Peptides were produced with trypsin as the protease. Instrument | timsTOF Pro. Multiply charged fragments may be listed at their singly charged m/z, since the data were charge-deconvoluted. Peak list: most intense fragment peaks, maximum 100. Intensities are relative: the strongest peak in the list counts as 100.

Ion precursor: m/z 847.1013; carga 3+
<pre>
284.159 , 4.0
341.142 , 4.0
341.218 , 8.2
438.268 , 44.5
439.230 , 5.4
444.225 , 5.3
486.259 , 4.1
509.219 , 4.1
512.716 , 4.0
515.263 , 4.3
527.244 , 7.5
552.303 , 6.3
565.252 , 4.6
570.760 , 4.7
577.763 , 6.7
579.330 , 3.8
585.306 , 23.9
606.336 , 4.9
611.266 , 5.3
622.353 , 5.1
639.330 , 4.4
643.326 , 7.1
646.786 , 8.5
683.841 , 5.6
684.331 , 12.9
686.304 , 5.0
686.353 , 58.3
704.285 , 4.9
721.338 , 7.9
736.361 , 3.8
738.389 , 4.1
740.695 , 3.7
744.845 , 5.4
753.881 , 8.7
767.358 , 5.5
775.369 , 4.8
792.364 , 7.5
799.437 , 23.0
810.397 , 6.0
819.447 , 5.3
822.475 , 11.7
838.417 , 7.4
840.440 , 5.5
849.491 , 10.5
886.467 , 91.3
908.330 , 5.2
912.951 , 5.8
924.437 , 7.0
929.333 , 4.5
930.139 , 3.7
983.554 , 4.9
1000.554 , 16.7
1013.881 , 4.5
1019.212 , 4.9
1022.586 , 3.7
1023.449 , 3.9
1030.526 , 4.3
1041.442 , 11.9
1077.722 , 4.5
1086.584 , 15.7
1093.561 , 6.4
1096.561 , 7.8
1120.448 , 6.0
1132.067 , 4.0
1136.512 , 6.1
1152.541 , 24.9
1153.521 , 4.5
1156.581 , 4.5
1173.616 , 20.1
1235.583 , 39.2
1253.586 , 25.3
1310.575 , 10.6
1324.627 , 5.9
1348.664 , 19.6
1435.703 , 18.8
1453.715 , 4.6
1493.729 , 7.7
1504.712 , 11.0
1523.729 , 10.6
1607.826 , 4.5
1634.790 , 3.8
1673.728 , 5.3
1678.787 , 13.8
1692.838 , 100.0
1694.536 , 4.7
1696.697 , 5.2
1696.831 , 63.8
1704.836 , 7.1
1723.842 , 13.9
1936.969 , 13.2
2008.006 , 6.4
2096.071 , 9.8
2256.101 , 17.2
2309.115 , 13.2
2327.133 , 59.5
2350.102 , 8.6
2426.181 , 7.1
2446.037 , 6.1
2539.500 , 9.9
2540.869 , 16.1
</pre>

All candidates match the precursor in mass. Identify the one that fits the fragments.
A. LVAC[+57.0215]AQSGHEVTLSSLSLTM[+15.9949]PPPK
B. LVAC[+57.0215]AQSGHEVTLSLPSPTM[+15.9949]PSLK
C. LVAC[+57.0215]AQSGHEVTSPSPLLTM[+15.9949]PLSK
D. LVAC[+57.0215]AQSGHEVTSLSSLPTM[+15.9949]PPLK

Best fit: A
Matched b and y ions by option: 21 for A, 15 for B, 11 for C and 14 for D.

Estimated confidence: 99%
Fragment ions: y(3) 341.218, y(4) 438.268, b(4) 444.225, b(5) 515.263, b(10)++ 527.244, y(5) 585.306, y(6)-CH4SO 622.353, b(6) 643.326, b(13)++ 683.841, y(6) 686.353, y(7) 799.437, y(8)-CH4SO 822.475, y(8) 886.467, b(9) 924.437, y(10)-CH4SO 1022.586, y(10) 1086.584, b(11) 1152.541, y(11)-NH3 1156.581, y(11) 1173.616, b(12)-H2O 1235.583, b(12) 1253.586, b(13)-H2O 1348.664, b(14)-H2O 1435.703, b(14) 1453.715, b(15)-NH3 1523.729, b(17)-NH3 1723.842, b(19)-H2O 1936.969, y(19)-NH3 2008.006, y(20) 2096.071, y(21) 2256.101, y(22)-H2O 2309.115, y(22) 2327.133, y(23) 2426.181